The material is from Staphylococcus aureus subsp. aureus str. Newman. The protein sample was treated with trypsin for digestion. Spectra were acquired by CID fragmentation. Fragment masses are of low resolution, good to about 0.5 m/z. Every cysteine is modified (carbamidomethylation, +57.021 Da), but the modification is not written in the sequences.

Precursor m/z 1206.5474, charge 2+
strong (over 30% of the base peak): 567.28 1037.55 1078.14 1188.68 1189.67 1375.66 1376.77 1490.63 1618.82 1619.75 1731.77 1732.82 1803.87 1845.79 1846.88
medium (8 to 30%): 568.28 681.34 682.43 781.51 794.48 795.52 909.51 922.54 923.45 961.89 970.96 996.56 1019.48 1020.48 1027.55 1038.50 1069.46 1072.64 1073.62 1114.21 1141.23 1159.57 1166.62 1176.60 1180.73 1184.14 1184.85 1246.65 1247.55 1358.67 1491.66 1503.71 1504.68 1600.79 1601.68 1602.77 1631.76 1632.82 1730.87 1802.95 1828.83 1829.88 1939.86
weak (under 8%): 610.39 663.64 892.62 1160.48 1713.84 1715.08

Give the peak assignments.
567.28 → y5
781.51 → y7 +VD
909.51 → y8 +Q
1072.64 → y9 +Y
1159.57 → y10 +S
1246.65 → y11 +S
1375.66 → y12 +E
1490.63 → y13 +D
1618.82 → y14 +Q
1731.77 → y15 +I
1802.95 → y16 +A
1939.86 → y17 +H
1027.55 → y18^2 +N
1078.14 → y19^2 +T
610.39 → b5
681.34 → b6 +A
794.48 → b7 +I
922.54 → b8 +Q
1037.55 → b9 +D
1166.62 → b10 +E
1503.71 → b13 +SSY
1631.76 → b14 +Q
1730.87 → b15 +V
1845.79 → b16 +D
892.62 → y8-NH3
1358.67 → y12-NH3
1600.79 → y14-H2O
1601.68 → y14-NH3
663.64 → b6-H2O
1019.48 → b9-H2O
1828.83 → b16-NH3
568.28 → y5 13C
795.52 → b7 13C
1038.50 → b9 13C
1073.62 → y9 13C
1160.48 → y10 13C
1247.55 → y11 13C
1376.77 → y12 13C
1491.66 → y13 13C
1504.68 → b13 13C
1602.77 → y14-NH3 13C
1619.75 → y14 13C
1632.82 → b14 13C
1732.82 → y15 13C
1803.87 → y16 13C
1829.88 → b16-NH3 13C
1846.88 → b16 13C

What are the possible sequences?
  WATNHAIQDESSYQVDGSTFR | 0.99

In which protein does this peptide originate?
Penicillin binding protein 2 (pbpB, A0A0H3KCS5), residues 415 to 435.

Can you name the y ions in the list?
y5, y7, y8, y9, y10, y11, y12, y13, y14, y15, y16, y17, y18 and y19.

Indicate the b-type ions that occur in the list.
b5, b6, b7, b8, b9, b10, b13, b14, b15 and b16.

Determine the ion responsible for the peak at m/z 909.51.
m/z 909.51 is y8: the last 8 residues (QVDGSTFR), charge 1+.